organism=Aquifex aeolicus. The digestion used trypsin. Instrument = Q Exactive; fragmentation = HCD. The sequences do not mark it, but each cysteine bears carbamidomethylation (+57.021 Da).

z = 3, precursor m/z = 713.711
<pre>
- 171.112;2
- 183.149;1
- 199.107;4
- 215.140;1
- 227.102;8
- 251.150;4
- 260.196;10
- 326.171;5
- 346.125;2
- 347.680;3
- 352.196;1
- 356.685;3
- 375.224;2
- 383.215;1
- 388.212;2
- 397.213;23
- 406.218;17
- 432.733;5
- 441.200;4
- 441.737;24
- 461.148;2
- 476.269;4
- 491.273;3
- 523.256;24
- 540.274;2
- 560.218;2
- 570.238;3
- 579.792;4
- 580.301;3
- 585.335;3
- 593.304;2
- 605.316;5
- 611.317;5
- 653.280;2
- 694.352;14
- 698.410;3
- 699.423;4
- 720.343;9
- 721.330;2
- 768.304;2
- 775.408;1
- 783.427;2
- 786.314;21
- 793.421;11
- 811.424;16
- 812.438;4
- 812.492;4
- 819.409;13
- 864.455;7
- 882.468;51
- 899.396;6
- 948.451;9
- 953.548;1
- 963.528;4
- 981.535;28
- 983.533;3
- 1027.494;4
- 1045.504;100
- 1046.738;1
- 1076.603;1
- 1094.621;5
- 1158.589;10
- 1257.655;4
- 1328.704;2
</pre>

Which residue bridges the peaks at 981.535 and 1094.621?
They sit 113.086 apart, and that matches leucine or isoleucine (L/I) (residue mass 113.084).

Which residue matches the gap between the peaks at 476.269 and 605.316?
A residue mass of 129.043, that of glutamate (E), matches the observed gap of 129.047.

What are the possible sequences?
IHTSTATVAVLPEVDETDIK, probability 99%

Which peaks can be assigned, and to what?
y2	260.196
y3	375.224
y4	476.269
y5	605.316
y6	720.343
y7	819.409
y8	948.451
y9	1045.504
y9++	523.256
y10	1158.589
y10++	579.792
y11	1257.655
y12	1328.704
b2	251.150
b3	352.196
b5	540.274
b6	611.317
b7++	356.685
b8	811.424
b8++	406.218
b9	882.468
b9++	441.737
b10	981.535
b10++	491.273
b11	1094.621
y9-H2O	1027.494
b6-H2O	593.304
b7-H2O	694.352
b7-H2O++	347.680
b8-H2O	793.421
b8-H2O++	397.213
b9-H2O	864.455
b9-H2O++	432.733
b10-H2O	963.528
b11-H2O	1076.603
internal VA	171.112
internal PE-CO	199.107
internal PE	227.102
internal PEV	326.171
internal DET	346.125
internal PEVD	441.200
internal DETD	461.148
internal PEVDE	570.238

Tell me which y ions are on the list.
y2, y3, y4, y5, y6, y7, y8, y9, y10, y11 and y12.